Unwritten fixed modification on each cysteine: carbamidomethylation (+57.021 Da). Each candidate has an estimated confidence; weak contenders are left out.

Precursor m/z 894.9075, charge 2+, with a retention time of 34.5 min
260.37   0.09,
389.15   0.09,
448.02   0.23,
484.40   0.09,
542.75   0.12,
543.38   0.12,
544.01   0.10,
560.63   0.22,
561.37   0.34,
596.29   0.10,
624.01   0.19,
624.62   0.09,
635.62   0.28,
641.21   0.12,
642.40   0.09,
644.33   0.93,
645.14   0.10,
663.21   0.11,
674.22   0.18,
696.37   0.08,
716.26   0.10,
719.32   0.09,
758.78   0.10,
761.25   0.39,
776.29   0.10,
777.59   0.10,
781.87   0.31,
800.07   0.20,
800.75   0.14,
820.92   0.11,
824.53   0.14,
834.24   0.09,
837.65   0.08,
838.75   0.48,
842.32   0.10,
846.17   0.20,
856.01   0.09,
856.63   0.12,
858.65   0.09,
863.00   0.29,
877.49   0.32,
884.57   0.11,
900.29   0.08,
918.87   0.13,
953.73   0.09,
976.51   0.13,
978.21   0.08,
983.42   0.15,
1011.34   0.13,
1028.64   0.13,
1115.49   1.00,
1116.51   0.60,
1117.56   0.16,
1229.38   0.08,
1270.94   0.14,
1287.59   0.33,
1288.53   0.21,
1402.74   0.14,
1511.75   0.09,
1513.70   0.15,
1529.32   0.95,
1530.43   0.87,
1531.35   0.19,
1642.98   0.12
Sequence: [+43.0058]-ALCNGDSKPENAGGDLK
Estimated probability: 90%
PTMs: carbamylation on the N-terminus
Chemical formula: C71H117N23O29S
Theoretical neutral mass: 1787.8108 Da
Bonds covered: 6 of 16
Protein match: GMP synthase [glutamine-hydrolyzing] (Gmps, Q3THK7)
Protein positions: 2-18
Precursor neutral mass: 1787.800 Da
Order not shown by the fragments: L2-N4, G5-D6, P9-N11, A12-K17
Marked peaks:
- y9, 900.29
- y10, 1028.64
- y11, 1115.49
- y13, 1287.59
- y13^2+, 644.33
- y16^2+, 837.65
- b7, 761.25
- b11, 1229.38
- b6 or y7, 674.22
- y11 M+1, 1116.51
- y13 M+1, 1288.53

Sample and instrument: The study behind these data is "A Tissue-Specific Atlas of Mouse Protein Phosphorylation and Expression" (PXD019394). The sample analysed here came from Mus musculus. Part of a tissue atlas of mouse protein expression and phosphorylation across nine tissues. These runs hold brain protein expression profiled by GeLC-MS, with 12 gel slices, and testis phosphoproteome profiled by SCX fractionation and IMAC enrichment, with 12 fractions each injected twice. Sample conditions: run type: fraction series; material: testis; extract: phosphopeptides, SCX-IMAC enrichment; fraction: 6. Enzyme: trypsin. The mass spectrometer used was LTQ Orbitrap, with CID as the fragmentation method. Expect fragment mass errors of up to 0.5 m/z.